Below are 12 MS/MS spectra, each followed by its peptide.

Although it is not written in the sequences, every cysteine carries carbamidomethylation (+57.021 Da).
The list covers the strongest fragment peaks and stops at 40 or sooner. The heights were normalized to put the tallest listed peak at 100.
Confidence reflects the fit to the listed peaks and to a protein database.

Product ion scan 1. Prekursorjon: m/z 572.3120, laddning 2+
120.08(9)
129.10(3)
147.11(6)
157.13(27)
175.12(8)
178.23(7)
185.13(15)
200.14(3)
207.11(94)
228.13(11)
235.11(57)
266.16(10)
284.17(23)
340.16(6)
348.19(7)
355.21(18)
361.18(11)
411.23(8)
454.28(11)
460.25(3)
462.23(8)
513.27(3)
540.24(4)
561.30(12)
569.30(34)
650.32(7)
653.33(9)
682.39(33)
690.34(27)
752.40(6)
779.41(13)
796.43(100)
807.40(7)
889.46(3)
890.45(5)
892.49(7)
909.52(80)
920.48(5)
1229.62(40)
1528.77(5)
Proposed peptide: SFINIDVAHK
Estimated confidence: almost certain
Peak identities:
147.11	y1
284.17	y2
355.21	y3
454.28	y4
569.30	y5
682.39	y6
796.43	y7
909.52	y8
235.11	b2
348.19	b3
462.23	b4
690.34	b6
129.10	y1-H2O
266.16	y2-H2O
779.41	y7-NH3
892.49	y8-NH3
207.11	a2
200.14	int(IN-CO)
228.13	int(IN)
120.08	imm(F)

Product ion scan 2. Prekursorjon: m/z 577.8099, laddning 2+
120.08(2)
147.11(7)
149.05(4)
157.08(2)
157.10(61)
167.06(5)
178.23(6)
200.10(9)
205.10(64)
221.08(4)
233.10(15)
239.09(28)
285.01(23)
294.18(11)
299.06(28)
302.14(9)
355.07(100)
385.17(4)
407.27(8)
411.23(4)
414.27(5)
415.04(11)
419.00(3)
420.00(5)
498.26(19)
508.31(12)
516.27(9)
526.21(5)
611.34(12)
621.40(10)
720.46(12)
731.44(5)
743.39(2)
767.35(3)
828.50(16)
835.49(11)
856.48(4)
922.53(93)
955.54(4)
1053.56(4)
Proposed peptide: TMSDVITIFK
Estimated confidence: almost certain
Peak identities:
147.11	y1
294.18	y2
407.27	y3
508.31	y4
621.40	y5
720.46	y6
835.49	y7
922.53	y8
1053.56	y9
233.10	b2
205.10	a2
302.14	int(SDV)
120.08	imm(F)

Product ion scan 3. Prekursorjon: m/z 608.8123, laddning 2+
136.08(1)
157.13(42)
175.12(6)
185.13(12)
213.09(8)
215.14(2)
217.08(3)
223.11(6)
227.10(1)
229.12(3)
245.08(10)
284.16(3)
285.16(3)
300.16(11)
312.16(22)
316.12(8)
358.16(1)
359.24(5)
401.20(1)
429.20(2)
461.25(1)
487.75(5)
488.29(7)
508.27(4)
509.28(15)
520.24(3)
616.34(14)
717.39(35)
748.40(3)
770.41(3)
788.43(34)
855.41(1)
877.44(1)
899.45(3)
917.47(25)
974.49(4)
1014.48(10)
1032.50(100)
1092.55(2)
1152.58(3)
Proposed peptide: AIDEATQEALR
Estimated confidence: almost certain
Peak identities:
175.12	y1
359.24	y3
616.34	y5
717.39	y6
788.43	y7
917.47	y8
1032.50	y9
185.13	b2
300.16	b3
429.20	b4
770.41	y7-H2O
899.45	y8-H2O
1014.48	y9-H2O
157.13	a2
401.20	a4
217.08	int(DE-CO)
229.12	int(ID)
245.08	int(DE)
316.12	int(DEA)
358.16	int(IDE)

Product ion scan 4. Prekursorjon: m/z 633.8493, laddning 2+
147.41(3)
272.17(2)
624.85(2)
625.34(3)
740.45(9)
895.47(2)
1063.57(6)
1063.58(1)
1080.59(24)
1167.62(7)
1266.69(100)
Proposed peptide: VSPAGDNVVRPR
Estimated confidence: highly likely
Peak identities:
272.17	y2
740.45	y6
1080.59	y10
1167.62	y11
895.47	y8-NH3
1063.57	y10-NH3
624.85	precursor-H2O++
625.34	precursor-NH3++
1266.69	precursor

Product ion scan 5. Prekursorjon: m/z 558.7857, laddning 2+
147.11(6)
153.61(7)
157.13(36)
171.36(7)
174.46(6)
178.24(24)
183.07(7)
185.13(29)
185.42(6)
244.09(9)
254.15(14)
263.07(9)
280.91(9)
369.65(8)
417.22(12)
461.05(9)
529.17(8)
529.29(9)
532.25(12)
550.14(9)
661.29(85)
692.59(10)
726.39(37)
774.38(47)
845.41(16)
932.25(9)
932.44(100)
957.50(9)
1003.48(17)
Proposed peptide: LASAIEDNQR
Estimated confidence: almost certain
Peak identities:
417.22	y3
532.25	y4
661.29	y5
774.38	y6
845.41	y7
932.44	y8
1003.48	y9
185.13	b2
254.15	b3-H2O
157.13	a2

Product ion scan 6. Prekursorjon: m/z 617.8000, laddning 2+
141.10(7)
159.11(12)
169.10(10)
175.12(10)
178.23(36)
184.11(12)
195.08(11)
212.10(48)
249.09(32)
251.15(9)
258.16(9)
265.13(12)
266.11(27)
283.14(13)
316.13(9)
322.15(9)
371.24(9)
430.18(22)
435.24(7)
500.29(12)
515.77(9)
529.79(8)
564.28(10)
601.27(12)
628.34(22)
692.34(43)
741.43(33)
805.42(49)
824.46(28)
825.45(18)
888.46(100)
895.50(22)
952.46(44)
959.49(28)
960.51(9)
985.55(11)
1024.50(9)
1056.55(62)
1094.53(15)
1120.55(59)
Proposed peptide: NPAM(+15.99)LQELM(+15.99)R
Estimated confidence: almost certain
Peak identities:
175.12	y1
322.15	y2
435.24	y3
564.28	y4
692.34	y5
805.42	y6
952.46	y7
1120.55	y9
212.10	b2
283.14	b3
430.18	b4
258.16	y2-CH4SO
371.24	y3-CH4SO
500.29	y4-CH4SO
628.34	y5-CH4SO
741.43	y6-CH4SO
888.46	y7-CH4SO
1056.55	y9-CH4SO
195.08	b2-NH3
265.13	b3-H2O
266.11	b3-NH3
184.11	a2
141.10	int(PA-CO)
169.10	int(PA)
316.13	int(PAM(+15.99))

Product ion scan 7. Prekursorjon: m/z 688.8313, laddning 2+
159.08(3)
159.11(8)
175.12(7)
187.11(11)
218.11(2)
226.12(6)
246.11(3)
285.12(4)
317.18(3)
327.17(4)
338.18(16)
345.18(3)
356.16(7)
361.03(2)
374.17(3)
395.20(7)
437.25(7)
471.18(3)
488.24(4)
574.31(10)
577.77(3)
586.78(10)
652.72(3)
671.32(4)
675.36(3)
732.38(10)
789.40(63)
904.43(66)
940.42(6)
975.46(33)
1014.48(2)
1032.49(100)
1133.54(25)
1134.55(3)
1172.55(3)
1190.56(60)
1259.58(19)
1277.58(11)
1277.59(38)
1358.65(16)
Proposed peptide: VSGTGADGGTHVYR
Estimated confidence: almost certain
Peak identities:
175.12	y1
338.18	y2
437.25	y3
574.31	y4
675.36	y5
732.38	y6
789.40	y7
395.20	y7++
904.43	y8
975.46	y9
488.24	y9++
1032.49	y10
1133.54	y11
1190.56	y12
1277.59	y13
187.11	b2
345.18	b4
940.42	b11
1014.48	y10-H2O
1172.55	y12-H2O
586.78	y12-H2O++
1259.58	y13-H2O
226.12	b3-H2O
327.17	b4-H2O
159.11	a2
317.18	a4
159.08	int(GT)
246.11	int(SGT)

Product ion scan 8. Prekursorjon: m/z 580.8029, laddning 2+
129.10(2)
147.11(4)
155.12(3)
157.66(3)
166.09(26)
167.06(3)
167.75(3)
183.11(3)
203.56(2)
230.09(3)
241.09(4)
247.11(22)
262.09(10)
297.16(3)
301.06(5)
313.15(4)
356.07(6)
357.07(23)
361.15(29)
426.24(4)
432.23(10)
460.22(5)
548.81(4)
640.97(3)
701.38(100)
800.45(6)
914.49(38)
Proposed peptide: VM(+15.99)NVPSQLEK
Estimated confidence: highly likely
Peak identities:
147.11	y1
701.38	y6
800.45	y7
914.49	y8
247.11	b2
361.15	b3
460.22	b4
129.10	y1-H2O
183.11	b2-CH4SO
297.16	b3-CH4SO
432.23	a4
548.81	precursor-CH4SO++
262.09	int(M(+15.99)N)
313.15	int(PSQ)
426.24	int(PSQL)

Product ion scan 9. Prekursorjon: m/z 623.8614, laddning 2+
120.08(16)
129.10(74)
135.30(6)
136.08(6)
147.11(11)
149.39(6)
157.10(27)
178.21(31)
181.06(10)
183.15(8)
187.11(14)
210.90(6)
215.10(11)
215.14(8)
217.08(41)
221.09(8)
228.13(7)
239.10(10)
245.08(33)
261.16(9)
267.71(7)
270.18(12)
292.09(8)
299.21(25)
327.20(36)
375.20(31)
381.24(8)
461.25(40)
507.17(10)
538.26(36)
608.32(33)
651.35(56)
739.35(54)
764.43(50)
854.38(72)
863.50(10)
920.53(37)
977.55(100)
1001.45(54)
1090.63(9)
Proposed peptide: GVLGGVILYNNK
Estimated confidence: almost certain
Peak identities:
147.11	y1
261.16	y2
375.20	y3
538.26	y4
651.35	y5
764.43	y6
863.50	y7
920.53	y8
977.55	y9
1090.63	y10
157.10	b2
270.18	b3
327.20	b4
129.10	a2
299.21	a4
228.13	int(LGG)
136.08	imm(Y)

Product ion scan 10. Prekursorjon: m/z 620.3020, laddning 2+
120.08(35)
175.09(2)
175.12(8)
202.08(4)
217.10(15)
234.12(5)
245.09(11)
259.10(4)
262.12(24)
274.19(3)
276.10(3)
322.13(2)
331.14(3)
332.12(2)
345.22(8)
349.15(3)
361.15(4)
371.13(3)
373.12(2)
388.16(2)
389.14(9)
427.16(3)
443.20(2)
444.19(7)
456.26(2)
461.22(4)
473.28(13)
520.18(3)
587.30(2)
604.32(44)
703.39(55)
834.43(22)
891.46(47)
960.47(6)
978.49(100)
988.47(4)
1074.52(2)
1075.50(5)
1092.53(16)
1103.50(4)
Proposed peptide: FNSGMVMQAVR
Estimated confidence: almost certain
Peak identities:
175.12	y1
274.19	y2
345.22	y3
473.28	y4
604.32	y5
703.39	y6
834.43	y7
891.46	y8
978.49	y9
1092.53	y10
262.12	b2
349.15	b3
456.26	y4-NH3
587.30	y5-NH3
960.47	y9-H2O
1074.52	y10-H2O
1075.50	y10-NH3
245.09	b2-NH3
331.14	b3-H2O
332.12	b3-NH3
388.16	b4-H2O
389.14	b4-NH3
520.18	b5-NH3
234.12	a2
202.08	int(NS)
259.10	int(NSG)
276.10	int(SGM)
120.08	imm(F)

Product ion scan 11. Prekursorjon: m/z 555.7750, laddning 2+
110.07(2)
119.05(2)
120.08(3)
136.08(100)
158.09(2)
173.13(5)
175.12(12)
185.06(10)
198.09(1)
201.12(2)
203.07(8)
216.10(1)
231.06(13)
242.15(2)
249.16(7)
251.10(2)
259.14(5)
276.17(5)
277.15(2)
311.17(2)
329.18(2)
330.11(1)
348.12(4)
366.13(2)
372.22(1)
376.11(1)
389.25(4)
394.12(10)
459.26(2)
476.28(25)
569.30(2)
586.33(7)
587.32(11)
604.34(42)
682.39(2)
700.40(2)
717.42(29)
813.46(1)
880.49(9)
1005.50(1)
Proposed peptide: DDYLQSLTR
Estimated confidence: almost certain
Peak identities:
175.12	y1
276.17	y2
389.25	y3
476.28	y4
604.34	y5
717.42	y6
880.49	y7
231.06	b2
394.12	b3
158.09	y1-NH3
259.14	y2-NH3
372.22	y3-NH3
459.26	y4-NH3
586.33	y5-H2O
587.32	y5-NH3
700.40	y6-NH3
376.11	b3-H2O
203.07	a2
366.13	a3
173.13	int(SL-CO)
198.09	int(QS-H2O)
201.12	int(SL)
216.10	int(QS)
242.15	int(LQ)
249.16	int(YL-CO)
277.15	int(YL)
311.17	int(LQS-H2O)
329.18	int(LQS)
136.08	imm(Y)

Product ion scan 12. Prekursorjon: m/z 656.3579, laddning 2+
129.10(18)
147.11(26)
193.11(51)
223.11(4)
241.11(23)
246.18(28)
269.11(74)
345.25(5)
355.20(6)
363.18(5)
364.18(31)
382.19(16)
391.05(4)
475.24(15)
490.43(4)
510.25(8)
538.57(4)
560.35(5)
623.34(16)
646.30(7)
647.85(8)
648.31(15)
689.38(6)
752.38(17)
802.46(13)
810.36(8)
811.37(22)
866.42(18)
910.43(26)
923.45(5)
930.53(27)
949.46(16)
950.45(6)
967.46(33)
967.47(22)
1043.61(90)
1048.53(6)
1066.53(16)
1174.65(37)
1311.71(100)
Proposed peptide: HMLQIENTVVK
Estimated confidence: almost certain
Peak identities:
147.11	y1
246.18	y2
345.25	y3
560.35	y5
689.38	y6
802.46	y7
930.53	y8
1043.61	y9
1174.65	y10
269.11	b2
382.19	b3
510.25	b4
623.34	b5
752.38	b6
866.42	b7
967.47	b8
1066.53	b9
129.10	y1-H2O
364.18	b3-H2O
949.46	b8-H2O
950.45	b8-NH3
475.24	b8-H2O++
1048.53	b9-H2O
241.11	a2
647.85	precursor-NH3++
1311.71	precursor

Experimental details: The study's record names Spodoptera frugiperda and Trichoplusia ni. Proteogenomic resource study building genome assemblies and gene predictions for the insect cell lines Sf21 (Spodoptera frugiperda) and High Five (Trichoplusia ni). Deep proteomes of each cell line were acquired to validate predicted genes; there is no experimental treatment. Digestion was done with trypsin. Fragment m/z values are singly charged equivalents where a charge could be assigned, and as recorded otherwise.